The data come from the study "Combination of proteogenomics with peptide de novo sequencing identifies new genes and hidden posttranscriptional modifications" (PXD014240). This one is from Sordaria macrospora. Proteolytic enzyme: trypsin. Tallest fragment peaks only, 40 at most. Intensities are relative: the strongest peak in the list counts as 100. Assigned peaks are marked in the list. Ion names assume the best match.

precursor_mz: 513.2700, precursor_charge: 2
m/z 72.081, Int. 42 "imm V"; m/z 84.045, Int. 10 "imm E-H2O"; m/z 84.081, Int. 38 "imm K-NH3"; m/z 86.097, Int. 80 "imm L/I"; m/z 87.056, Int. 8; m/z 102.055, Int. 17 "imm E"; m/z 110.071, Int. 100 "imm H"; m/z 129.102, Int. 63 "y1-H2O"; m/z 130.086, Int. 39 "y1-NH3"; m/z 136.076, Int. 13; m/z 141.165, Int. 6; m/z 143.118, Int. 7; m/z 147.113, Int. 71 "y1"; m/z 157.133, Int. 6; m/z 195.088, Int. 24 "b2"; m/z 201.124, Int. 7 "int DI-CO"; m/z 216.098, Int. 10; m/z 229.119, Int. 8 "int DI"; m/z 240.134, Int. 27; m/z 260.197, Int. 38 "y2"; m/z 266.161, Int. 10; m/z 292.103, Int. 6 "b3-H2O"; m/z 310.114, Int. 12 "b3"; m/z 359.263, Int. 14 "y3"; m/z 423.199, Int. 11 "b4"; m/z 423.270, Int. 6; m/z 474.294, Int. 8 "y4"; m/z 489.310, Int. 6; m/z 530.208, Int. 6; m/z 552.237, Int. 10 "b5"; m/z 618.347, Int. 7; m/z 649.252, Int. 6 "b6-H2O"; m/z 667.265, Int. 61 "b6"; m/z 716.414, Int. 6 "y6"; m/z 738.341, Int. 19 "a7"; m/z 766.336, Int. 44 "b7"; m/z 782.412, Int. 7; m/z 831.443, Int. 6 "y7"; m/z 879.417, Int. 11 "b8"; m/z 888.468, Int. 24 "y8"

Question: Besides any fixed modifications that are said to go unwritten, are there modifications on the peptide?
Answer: No, there is none to report.

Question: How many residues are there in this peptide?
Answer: The peptide is 9 residues long.

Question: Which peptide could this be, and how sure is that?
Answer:
* HGDIEDVLK: probable